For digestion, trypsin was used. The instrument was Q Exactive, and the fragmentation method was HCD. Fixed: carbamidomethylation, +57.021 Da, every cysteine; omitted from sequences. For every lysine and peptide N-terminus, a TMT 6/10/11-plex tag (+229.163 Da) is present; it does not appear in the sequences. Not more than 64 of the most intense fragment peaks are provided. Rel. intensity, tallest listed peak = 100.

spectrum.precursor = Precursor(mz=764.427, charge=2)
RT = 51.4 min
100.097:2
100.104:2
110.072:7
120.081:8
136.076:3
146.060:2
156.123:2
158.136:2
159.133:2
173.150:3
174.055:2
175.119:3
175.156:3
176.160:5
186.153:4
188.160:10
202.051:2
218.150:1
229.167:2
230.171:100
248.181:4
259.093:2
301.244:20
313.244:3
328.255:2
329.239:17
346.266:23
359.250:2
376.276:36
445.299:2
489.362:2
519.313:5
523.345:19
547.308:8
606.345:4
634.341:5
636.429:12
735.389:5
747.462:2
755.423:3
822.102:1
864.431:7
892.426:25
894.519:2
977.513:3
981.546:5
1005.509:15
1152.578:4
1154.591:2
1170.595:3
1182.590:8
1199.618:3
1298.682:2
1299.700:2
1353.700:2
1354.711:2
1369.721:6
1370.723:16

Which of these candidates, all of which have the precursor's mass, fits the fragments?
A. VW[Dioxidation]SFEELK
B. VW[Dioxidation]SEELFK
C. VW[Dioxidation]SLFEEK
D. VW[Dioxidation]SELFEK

(B)
The matched b and y ions number 9 for A, 12 for B, 8 for C and 8 for D.

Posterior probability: 90%
Peak annotations: 230.171 (cleaved tag) | 376.276 (y1) | 892.426 (b5) | 301.244 (a1) | 523.345 (y2) | 329.239 (b1) | 1005.509 (b6) | 636.429 (y3) | 547.308 (b2) | 1182.590 (y7-NH3) | 120.081 (imm F) | 864.431 (a5) | 981.546 (y6) | 634.341 (b3) | 519.313 (a2) | 606.345 (a3) | 1152.578 (b7) | 977.513 (a6) | 1199.618 (y7) | 755.423 (parent-H2O^2+) | 894.519 (y5) | 259.093 (EE internal) | 747.462 (y4-H2O) | 359.250 (y1-NH3)